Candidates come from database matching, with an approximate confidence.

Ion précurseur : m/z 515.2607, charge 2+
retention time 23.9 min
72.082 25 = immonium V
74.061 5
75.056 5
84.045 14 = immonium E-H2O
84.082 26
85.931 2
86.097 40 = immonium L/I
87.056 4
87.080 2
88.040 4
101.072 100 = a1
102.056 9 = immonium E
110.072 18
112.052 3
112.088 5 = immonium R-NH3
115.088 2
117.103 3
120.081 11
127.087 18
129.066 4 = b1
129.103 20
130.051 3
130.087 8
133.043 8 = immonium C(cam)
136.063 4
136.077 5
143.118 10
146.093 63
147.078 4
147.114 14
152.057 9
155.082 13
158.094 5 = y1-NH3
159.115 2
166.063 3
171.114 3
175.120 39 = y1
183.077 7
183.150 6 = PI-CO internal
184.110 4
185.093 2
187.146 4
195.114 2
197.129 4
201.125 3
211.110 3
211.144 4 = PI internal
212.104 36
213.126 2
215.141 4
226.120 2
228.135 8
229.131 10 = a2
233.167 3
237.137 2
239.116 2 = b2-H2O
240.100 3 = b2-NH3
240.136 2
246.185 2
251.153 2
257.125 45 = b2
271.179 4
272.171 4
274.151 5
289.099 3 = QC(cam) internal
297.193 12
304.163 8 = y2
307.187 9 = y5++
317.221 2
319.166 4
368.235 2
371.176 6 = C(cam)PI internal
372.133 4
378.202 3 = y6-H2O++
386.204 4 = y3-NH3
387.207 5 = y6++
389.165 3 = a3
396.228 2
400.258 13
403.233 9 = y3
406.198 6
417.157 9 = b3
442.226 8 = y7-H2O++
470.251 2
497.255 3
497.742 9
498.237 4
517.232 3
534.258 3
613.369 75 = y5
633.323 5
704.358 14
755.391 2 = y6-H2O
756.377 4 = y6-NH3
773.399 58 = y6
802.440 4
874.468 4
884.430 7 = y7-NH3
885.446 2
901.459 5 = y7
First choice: (cam)-AQC(cam)PIVER (moderate)
Neutral mass: 1028.507 Da

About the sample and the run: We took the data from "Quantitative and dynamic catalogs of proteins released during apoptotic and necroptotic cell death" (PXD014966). The sample analysed here came from Homo sapiens. Sample conditions: time: 1 h; method: label-free. Digestion was done with trypsin. Ions fragmented via HCD.